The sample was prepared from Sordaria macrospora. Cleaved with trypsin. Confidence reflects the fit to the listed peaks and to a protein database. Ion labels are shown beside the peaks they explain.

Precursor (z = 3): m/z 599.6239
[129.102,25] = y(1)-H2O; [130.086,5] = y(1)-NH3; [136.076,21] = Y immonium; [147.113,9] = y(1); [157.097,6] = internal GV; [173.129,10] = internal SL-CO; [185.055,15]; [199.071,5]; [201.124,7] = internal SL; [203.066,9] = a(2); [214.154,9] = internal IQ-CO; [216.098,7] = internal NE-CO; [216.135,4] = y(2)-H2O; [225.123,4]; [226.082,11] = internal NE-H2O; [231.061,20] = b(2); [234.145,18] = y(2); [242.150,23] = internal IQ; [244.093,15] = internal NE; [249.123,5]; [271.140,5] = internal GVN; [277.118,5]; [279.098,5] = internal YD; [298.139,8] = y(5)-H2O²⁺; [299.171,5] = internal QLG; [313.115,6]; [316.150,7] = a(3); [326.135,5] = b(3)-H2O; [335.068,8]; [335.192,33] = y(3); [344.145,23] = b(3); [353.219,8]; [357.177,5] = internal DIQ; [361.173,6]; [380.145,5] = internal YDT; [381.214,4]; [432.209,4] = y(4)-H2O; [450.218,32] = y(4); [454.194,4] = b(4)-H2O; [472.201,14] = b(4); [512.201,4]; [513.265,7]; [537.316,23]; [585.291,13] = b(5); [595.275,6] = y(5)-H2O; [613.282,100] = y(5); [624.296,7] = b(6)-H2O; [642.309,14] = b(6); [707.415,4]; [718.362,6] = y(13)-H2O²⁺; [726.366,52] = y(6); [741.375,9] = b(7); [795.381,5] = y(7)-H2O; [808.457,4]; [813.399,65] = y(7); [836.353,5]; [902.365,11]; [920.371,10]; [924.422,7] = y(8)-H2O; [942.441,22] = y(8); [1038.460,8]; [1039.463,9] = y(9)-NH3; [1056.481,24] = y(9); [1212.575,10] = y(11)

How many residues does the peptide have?
The peptide has 16 residues.

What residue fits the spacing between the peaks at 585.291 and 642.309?
That is a gap of 57.018, so it matches glycine (G) (residue mass 57.021).

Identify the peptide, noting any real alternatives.
* DDIQLGVNESLYDTSK [confident, 99%]

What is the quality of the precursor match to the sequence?
The m/z should be 599.6231 in theory, so the error is +1.3 ppm.